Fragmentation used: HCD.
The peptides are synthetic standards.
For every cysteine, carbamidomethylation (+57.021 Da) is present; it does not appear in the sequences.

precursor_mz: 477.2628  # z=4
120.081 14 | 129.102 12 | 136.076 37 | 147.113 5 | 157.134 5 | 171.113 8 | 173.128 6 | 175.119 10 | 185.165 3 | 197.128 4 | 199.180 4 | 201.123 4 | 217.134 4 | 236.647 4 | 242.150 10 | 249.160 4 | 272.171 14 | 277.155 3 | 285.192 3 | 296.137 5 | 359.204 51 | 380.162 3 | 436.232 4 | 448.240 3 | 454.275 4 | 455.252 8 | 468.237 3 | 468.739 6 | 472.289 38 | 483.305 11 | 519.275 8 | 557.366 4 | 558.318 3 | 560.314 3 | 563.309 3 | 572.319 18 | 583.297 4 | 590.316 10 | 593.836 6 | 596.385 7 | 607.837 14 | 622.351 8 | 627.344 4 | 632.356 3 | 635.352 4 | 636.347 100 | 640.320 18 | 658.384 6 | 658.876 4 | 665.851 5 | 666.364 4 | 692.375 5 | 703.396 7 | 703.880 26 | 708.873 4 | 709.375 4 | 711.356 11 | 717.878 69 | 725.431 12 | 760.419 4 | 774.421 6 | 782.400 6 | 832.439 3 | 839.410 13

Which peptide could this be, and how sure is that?
ERTGFSIRPVAGYLSPR - 99%

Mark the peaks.
m/z 120.08: imm(F)
m/z 136.08: imm(Y)
m/z 171.11: int. VA
m/z 173.13: int. SI-CO
m/z 175.12: y1+
m/z 197.13: int. PV
m/z 201.12: int. SI
m/z 236.65: y4++
m/z 249.16: int. YL-CO
m/z 272.17: y2+
m/z 277.16: int. YL
m/z 359.20: y3+
m/z 454.28: y4-H2O+
m/z 472.29: y4+
m/z 558.32: y10++
m/z 563.31: b10-H2O++
m/z 572.32: b10++
m/z 607.84: b11++
m/z 627.34: b12-H2O++
m/z 635.35: y5+
m/z 636.35: b12++
m/z 658.38: y12++
m/z 692.38: y6+
m/z 708.87: b13-H2O++
m/z 709.38: b13-H2O++ 13C
m/z 717.88: b13++
m/z 760.42: y14++
m/z 774.42: b14++

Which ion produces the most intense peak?
m/z 636.347 = b12++; the first 12 residues (ERTGFSIRPVAG), charge 2+.

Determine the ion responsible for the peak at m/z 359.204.
The ion y3+ gives the peak at m/z 359.204; it corresponds to the last 3 residues (SPR), charge 1+.

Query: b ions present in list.
b10, b11, b12, b13 and b14.

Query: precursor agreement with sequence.
Theoretical m/z = 477.2628, thus error = 0.0 ppm.